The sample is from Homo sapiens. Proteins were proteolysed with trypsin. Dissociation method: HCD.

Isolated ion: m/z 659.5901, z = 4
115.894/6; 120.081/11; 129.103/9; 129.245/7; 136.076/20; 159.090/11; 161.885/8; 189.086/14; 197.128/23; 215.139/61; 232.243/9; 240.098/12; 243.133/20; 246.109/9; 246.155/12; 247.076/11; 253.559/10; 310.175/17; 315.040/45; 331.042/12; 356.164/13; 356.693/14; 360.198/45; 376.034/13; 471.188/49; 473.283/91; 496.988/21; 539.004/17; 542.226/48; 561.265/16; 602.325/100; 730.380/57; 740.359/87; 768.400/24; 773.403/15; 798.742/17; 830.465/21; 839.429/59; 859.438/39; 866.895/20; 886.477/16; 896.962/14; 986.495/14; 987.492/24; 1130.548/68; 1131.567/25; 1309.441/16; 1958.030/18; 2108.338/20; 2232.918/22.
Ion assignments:
- y2+ +AR, 246.155
- y3+ +N, 360.198
- y4+ +L, 473.283
- y5+ +E, 602.325
- y6+ +Q, 730.380
- y7+ +E, 859.438
- y8+ +Q, 987.492
- b2+ +EL, 243.133
- b13++, 768.400
- y6-H2O++, 356.693
- b3-H2O+, 356.164
- b4-H2O+, 471.188
- b5-H2O+, 542.226
- a2+, 215.139
- int. MD, 247.076
- immonium Y, 136.076
Assignment: ELMDAITKDNKLYLQEQELNAR
Reliability: 0.90
Other possibilities: none
Mods: none
Elemental formula: C113H187N31O39S
Matched intensity: 47%
Backbone bonds with an ion: 9 of 21
Protein: Ubiquitin carboxyl-terminal hydrolase 38 (USP38, Q8NB14)
Location: 975-996
Species: Homo sapiens
Observed mass: 2634.331 Da
Order taken from the database: E1-L2, M3-Y13, A21-R22